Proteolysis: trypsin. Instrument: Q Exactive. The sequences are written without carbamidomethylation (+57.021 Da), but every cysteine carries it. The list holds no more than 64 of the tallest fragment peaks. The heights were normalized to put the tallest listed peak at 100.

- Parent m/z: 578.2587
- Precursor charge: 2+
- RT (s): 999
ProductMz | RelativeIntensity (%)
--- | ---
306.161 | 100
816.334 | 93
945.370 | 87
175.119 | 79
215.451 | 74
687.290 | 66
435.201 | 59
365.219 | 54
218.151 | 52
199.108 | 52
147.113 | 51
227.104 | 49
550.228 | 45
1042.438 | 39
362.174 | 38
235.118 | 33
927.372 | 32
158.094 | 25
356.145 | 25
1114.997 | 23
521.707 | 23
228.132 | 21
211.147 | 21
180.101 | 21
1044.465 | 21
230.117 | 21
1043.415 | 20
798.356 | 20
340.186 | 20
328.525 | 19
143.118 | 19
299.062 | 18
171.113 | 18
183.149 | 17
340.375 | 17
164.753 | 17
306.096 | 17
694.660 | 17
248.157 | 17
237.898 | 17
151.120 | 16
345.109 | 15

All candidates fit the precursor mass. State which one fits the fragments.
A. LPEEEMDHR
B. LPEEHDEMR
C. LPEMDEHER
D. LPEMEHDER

Best fit: B
How many b and y ions does each candidate match? 8 for A, 11 for B, 7 for C and 7 for D.

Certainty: secure
Interpreted peaks: 306.161 = y2; 816.334 = y6; 945.370 = y7; 175.119 = y1; 687.290 = y5; 435.201 = y3; 199.108 = int. PE-CO; 227.104 = int. PE; 550.228 = y4; 1042.438 = y8; 927.372 = y7-H2O; 158.094 = y1-NH3; 356.145 = int. PEE; 521.707 = y8^2; 211.147 = b2; 340.186 = b3; 183.149 = a2